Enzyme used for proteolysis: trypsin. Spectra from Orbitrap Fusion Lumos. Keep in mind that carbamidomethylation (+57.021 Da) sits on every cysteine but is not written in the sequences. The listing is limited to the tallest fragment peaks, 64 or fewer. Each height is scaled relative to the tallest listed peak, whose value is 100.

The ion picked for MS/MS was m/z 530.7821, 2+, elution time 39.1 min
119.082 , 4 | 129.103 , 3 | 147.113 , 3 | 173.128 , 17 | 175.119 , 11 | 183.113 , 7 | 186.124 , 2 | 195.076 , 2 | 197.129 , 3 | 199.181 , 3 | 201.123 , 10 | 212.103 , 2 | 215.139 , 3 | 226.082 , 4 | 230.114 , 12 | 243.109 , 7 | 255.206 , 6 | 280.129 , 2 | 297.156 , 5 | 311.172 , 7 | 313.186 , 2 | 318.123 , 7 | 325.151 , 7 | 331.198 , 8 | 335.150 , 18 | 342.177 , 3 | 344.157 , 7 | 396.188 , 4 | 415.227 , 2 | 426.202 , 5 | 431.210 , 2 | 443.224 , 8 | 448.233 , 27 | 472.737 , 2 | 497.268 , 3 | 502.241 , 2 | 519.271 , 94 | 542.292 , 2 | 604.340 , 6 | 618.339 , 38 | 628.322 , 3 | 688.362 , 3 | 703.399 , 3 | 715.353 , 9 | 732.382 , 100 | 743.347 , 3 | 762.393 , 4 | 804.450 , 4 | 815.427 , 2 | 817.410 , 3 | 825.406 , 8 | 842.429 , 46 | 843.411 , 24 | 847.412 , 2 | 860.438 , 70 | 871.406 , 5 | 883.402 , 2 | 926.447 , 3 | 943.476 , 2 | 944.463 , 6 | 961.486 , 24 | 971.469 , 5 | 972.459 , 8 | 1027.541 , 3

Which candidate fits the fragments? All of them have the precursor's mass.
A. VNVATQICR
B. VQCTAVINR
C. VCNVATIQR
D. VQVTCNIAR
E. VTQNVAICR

Answer: E

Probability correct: 99%
What each peak is: 173.128 [a2] | 175.119 [y1] | 183.113 [b2-H2O] | 201.123 [b2] | 212.103 [internal TQ-H2O] | 230.114 [internal TQ] | 243.109 [internal QN] | 311.172 [b3-H2O] | 318.123 [y2-NH3] | 335.150 [y2] | 342.177 [internal QNV] | 344.157 [internal TQN] | 415.227 [a4] | 426.202 [b4-NH3] | 431.210 [y3-NH3] | 443.224 [b4] | 448.233 [y3] | 472.737 [y8-NH3^2+] | 502.241 [y4-NH3] | 519.271 [y4] | 542.292 [b5] | 618.339 [y5] | 715.353 [y6-NH3] | 732.382 [y6] | 843.411 [y7-NH3] | 860.438 [y7] | 943.476 [y8-H2O] | 944.463 [y8-NH3] | 961.486 [y8]